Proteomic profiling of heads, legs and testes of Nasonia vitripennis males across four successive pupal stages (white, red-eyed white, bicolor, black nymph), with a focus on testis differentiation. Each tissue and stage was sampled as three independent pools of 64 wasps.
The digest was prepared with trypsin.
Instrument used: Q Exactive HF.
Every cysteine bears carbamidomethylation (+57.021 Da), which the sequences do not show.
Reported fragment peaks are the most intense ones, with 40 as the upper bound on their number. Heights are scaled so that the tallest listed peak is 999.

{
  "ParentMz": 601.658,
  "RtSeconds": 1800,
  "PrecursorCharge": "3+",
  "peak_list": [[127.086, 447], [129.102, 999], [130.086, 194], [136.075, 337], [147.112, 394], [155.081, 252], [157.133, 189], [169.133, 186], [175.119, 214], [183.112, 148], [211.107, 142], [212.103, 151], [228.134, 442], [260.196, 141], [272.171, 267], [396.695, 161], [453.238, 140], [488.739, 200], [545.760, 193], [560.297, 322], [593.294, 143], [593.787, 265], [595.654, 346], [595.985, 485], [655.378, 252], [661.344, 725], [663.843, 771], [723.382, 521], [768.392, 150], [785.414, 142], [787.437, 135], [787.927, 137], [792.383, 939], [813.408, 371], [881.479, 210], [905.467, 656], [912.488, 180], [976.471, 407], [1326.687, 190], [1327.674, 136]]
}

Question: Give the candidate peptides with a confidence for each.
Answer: QTKPVGSSILMTCKPR
Probability: 0.99

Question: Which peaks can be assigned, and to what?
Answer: 175.12 -> y1, 212.10 -> b2-H2O, 228.13 -> b4^2, 272.17 -> y2, 396.70 -> y6^2, 453.24 -> y7^2, 560.30 -> y4, 595.65 -> prec-H2O^3, 595.99 -> prec-NH3^3, 661.34 -> y5, 723.38 -> y13^2, 768.39 -> b8-NH3, 785.41 -> b8, 787.44 -> y14^2, 792.38 -> y6, 881.48 -> b9-NH3, 905.47 -> y7

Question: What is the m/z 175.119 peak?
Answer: m/z 175.119 is identified as y1, representing the last residue (R), charge 1+.